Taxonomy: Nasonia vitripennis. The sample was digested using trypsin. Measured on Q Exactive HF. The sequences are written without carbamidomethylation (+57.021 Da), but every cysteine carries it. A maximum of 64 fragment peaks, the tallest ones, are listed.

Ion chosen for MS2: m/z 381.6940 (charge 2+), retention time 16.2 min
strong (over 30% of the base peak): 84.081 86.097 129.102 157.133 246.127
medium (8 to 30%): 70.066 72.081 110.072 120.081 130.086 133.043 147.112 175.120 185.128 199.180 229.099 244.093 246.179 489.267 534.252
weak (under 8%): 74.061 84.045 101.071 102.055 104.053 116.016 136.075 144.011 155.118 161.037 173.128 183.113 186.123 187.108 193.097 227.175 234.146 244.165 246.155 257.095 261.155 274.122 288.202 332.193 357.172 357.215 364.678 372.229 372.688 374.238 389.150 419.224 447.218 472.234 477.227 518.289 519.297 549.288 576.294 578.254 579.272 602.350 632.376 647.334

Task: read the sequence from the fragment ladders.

Neutral precursor mass: 761.373 Da, from m/z 381.6940 at charge 2+.

The y series is read from the C-terminus and starts from water plus a proton (19.018):
y1 147.112: +128.094 = K
y2 261.155: +114.043 = N
y3 332.193: +71.038 = A
y4 447.218: +115.025 = D
y5 578.254: +131.036 = M
Step from the last y ion to MH+: 184.13 = tentatively A + L/I, order unknown

The steps fix <gap 184.13>MDANK, where a mass stands for residues that they leave open.

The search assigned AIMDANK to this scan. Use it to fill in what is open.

Gap 184.13 -> AI (184.121)
Total: 761.374 Da calculated, 761.373 Da from the precursor.

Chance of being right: 99%
Identified fragments: [(84.08, "imm. K-17"), (86.10, "imm. L/I"), (104.05, "imm. M"), (129.10, "y1-18"), (130.09, "y1-17"), (147.11, "y1"), (157.13, "a2"), (185.13, "b2"), (261.16, "y2"), (332.19, "y3"), (372.69, "precursor-18^2"), (447.22, "y4"), (578.25, "y5")]